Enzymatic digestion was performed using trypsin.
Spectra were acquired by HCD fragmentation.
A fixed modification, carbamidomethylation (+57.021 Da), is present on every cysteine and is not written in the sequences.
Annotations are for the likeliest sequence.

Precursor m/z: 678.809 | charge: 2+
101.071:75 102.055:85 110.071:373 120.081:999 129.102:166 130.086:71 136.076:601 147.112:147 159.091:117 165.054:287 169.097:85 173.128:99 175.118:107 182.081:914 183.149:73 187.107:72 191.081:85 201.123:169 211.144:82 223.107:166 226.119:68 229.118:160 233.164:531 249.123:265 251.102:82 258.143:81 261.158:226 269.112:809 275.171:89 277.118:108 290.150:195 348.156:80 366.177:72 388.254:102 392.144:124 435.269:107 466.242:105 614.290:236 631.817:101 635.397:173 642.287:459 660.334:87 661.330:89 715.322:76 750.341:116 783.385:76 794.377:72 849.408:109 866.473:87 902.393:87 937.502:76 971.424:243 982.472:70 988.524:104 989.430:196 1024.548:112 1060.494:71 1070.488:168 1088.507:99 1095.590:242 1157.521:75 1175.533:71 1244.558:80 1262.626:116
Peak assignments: y1 +Y at 182.081; y2 +S at 269.112; y6 at 715.322; b2 +FE at 277.118; b3 +D at 392.144; b5 +IH at 642.287; b7 +PY at 902.393; b8 +S at 989.430; b9 +V at 1088.507; b10 +S at 1175.533; y2-H2O at 251.102; b8-H2O at 971.424; b9-H2O at 1070.488; b10-H2O at 1157.521; a2 at 249.123; a5 at 614.290; SV-H2O internal at 169.097; SV internal at 187.107; DI-CO internal at 201.123; DI internal at 229.118; PYS internal at 348.156; DIH internal at 366.177; Imm-E at 102.055; Imm-H at 110.071; Imm-F at 120.081; Imm-Y at 136.076
Proposed peptides:
* FEDIHPYSVSY	99%
Molecular formula: C64H85N13O20 | Calculated mass: 1355.6034 Da | Explained intensity: 58% | Termini: one end was not made by the enzyme | Order not shown by the fragments: F1-E2, I4-H5, P6-Y7